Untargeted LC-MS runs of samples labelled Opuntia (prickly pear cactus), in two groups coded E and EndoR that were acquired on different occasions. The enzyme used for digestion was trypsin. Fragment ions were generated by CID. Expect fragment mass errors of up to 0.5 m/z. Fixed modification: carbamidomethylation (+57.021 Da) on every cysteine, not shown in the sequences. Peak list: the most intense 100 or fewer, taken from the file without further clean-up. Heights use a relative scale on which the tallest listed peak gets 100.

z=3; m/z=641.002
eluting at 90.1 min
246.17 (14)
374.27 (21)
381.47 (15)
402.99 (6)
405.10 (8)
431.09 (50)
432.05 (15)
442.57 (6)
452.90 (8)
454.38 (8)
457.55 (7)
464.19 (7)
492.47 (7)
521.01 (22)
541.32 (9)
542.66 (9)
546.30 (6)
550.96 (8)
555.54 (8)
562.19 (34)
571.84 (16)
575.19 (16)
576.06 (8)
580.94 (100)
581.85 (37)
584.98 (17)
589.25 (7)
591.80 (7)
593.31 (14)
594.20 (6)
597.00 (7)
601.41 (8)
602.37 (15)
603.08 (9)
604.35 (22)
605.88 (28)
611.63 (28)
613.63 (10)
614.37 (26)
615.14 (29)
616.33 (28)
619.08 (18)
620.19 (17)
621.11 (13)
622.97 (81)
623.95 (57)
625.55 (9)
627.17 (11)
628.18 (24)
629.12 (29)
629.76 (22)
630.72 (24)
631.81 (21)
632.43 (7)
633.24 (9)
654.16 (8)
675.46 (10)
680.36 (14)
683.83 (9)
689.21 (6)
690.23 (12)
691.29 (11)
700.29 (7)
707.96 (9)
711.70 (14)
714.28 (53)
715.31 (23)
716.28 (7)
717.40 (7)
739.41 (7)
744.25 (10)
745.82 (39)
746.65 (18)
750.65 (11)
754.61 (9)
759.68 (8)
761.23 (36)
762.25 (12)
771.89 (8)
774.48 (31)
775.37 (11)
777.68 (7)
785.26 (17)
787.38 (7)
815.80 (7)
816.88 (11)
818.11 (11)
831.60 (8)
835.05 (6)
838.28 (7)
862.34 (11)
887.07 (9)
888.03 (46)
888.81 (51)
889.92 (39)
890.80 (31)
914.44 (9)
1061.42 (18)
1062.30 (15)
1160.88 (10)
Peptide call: AAFDPLVAEFVAQMGQVK (prob. 99%)
PTMs: none
Theoretical neutral mass: 1919.9815 Da
Explained intensity: 36%
Backbone bonds with an ion: 13 of 17
Order taken from the database: A1-D4, P5-L6
Interpreted peaks: 246.17 is y2 +VK; 431.09 is y4 +GQ; 562.19 is y5 +M; 690.23 is y6 +Q; 761.23 is y7 +A; 604.35 is y11++; 654.16 is y12++ +V; 405.10 is b4; 615.14 is b6 +PL; 714.28 is b7 +V; 785.26 is b8 +A; 457.55 is b9++ +E; 1061.42 is b10 +F; 580.94 is b11++ +V; 680.36 is b13++ +AQ; 745.82 is b14++ +M; 774.48 is b15++ +G; 838.28 is b16++ +Q; 888.03 is b17++ +V; 744.25 is y7-NH3; 571.84 is b11-H2O++; 432.05 is y4 iso1; 715.31 is b7 iso1; 762.25 is y7 iso1; 1062.30 is b10 iso1